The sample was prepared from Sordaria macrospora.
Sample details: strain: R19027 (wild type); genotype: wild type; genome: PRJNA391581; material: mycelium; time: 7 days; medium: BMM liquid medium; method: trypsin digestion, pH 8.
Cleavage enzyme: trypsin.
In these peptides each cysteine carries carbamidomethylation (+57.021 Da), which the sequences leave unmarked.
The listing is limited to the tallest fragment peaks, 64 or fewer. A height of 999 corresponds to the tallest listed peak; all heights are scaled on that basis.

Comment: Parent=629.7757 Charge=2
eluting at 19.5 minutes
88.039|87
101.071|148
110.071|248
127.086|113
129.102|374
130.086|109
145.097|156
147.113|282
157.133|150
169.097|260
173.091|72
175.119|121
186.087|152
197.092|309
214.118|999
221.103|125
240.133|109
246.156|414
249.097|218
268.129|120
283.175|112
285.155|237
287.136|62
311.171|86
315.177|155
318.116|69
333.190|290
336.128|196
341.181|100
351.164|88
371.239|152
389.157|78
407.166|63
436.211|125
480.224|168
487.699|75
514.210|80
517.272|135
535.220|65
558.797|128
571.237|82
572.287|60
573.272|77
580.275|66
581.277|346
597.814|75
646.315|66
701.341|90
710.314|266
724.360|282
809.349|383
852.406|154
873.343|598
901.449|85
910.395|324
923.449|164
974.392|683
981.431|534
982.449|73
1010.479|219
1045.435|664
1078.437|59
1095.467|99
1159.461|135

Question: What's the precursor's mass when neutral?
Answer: 1257.537 Da, where the mass equals 2 times (m/z − 1.00728).

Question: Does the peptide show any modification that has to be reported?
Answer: Yes: dioxidation on M5 and oxidation on M8.

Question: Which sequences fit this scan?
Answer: VNATM[Dioxidation]ETM[Oxidation]WK
Est. probability: 0.90
Other candidates: none in contention

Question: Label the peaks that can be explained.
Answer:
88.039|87 ?
101.071|148 ?
110.071|248 ?
127.086|113 ?
129.102|374 y1-H2O
130.086|109 y1-NH3
145.097|156 int. AT-CO
147.113|282 y1
157.133|150 ?
169.097|260 ?
173.091|72 int. AT
175.119|121 ?
186.087|152 int. NA
197.092|309 b2-NH3
214.118|999 b2
221.103|125 ?
240.133|109 ?
246.156|414 ?
249.097|218 ?
268.129|120 b3-NH3
283.175|112 ?
285.155|237 b3
287.136|62 int. NAT
311.171|86 ?
315.177|155 ?
318.116|69 ?
333.190|290 y2
336.128|196 ?
341.181|100 ?
351.164|88 ?
371.239|152 ?
389.157|78 ?
407.166|63 ?
436.211|125 ?
480.224|168 y3
487.699|75 y7²⁺
514.210|80 y8-H2O²⁺
517.272|135 y4-CH4SO
535.220|65 ?
558.797|128 ?
571.237|82 y9-H2O²⁺
572.287|60 ?
573.272|77 ?
580.275|66 ?
581.277|346 y4
597.814|75 ?
646.315|66 y5-CH4SO
701.341|90 ?
710.314|266 y5
724.360|282 ?
809.349|383 y6-CH4SO
852.406|154 ?
873.343|598 y6
901.449|85 ?
910.395|324 y7-CH4SO
923.449|164 ?
974.392|683 y7
981.431|534 y8-CH4SO
982.449|73 ?
1010.479|219 ?
1045.435|664 y8
1078.437|59 ?
1095.467|99 y9-CH4SO
1159.461|135 y9

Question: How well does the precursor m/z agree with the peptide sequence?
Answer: Calculated m/z: 629.7758; error: -0.1 ppm.